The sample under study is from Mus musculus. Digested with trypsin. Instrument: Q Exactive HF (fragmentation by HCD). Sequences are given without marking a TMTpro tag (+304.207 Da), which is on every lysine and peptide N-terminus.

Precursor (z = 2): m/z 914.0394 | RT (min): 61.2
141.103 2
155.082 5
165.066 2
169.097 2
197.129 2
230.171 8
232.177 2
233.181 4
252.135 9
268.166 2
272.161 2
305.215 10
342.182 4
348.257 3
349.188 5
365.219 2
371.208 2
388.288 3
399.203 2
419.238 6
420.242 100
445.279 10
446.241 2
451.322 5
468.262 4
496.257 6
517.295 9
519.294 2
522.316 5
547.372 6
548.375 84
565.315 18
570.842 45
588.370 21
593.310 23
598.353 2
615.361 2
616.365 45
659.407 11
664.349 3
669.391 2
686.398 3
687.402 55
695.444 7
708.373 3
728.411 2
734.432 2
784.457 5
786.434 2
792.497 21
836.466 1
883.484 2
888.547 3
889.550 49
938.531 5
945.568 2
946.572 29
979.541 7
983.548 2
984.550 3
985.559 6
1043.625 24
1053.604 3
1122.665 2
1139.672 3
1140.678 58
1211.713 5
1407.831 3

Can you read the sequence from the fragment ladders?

In neutral form, the 2+ precursor at m/z 914.0394 has a mass of 1826.064 Da.

y series, read from the C-terminus, starting from water plus a proton (19.018):
y1 451.322: +432.304 = K(+304.21)
y2 548.375: +97.053 = P
y3 695.444: +147.069 = F
y4 792.497: +97.053 = P
y5 889.550: +97.053 = P
y6 946.572: +57.022 = G
y7 1043.625: +97.053 = P
y8 1140.678: +97.053 = P
y9 1211.713: +71.035 = A
y11 1407.831: +196.118 = possibly P + V (order not shown)
MH+ exceeds the last y ion by 419.24, corresponding to D with the terminal +304.21

b series read N-terminus first; origin at a proton (1.007):
b1 420.242: +419.235 = D with the terminal +304.21
b2 517.295: +97.053 = P
b3 616.365: +99.070 = V
b4 687.402: +71.037 = A
b5 784.457: +97.055 = P
b7 938.531: +154.074 = possibly G + P (order not shown)

Matched peptide: DPVAPPGPPFPK. Calculated mass: 1826.059 Da.

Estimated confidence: near certain, 99%
Peak annotations: 141.103 -> int. AP-CO | 155.082 -> int. PG | 169.097 -> int. AP | 197.129 -> int. PV | 252.135 -> int. PPG | 268.166 -> int. PVA | 305.215 -> cleaved tag | 342.182 -> int. PPF | 349.188 -> int. PPGP | 365.219 -> int. PVAP | 399.203 -> int. GPPF | 420.242 -> b1 | 446.241 -> int. PPGPP | 451.322 -> y1 | 496.257 -> int. PGPPF | 517.295 -> b2 | 519.294 -> int. PVAPPG | 522.316 -> y7²⁺ | 548.375 -> y2 | 570.842 -> y8²⁺ | 588.370 -> a3 | 593.310 -> int. PPGPPF | 598.353 -> b3-H2O | 616.365 -> b3 | 659.407 -> a4 | 669.391 -> b4-H2O | 687.402 -> b4 | 695.444 -> y3 | 784.457 -> b5 | 792.497 -> y4 | 889.550 -> y5 | 938.531 -> b7 | 946.572 -> y6 | 1043.625 -> y7 | 1140.678 -> y8 | 1211.713 -> y9 | 1407.831 -> y11